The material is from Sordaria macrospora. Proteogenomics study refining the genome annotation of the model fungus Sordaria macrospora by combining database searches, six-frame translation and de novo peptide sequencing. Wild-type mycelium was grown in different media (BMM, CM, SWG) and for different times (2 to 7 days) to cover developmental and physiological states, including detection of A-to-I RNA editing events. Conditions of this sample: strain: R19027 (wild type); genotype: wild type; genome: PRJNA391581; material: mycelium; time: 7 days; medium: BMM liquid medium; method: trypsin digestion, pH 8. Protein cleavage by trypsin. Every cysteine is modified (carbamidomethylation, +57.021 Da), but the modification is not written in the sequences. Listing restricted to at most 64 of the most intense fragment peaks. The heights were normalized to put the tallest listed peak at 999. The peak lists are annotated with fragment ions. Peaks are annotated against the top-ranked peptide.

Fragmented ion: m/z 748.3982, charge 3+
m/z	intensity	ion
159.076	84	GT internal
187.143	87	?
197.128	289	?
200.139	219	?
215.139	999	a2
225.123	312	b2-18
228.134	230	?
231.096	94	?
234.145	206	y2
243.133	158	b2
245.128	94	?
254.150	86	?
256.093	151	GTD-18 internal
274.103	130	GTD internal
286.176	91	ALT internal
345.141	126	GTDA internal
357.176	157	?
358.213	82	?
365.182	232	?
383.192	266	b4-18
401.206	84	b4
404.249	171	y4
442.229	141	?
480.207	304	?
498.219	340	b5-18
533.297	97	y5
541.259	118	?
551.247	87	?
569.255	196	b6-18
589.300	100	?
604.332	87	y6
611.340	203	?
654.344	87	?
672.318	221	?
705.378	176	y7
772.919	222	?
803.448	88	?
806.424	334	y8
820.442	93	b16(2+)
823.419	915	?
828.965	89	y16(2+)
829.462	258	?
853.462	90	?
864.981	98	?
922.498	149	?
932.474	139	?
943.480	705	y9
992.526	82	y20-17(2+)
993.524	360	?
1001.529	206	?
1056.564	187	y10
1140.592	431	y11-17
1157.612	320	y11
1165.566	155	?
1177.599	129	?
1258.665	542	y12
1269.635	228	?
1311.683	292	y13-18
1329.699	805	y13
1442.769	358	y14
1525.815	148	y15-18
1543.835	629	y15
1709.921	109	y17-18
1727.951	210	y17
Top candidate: ELGTDALTLATTLHTTAEGLSK
P(correct): 0.99
Other contenders: none found
Modifications: none | Precursor mass error: +1.6 ppm | Intensity explained: 61% | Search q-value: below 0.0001 | Neutral mass: 2242.173 Da | Stretches of unproven order: E1-L2, G3-T4, G19-L20, S21-K22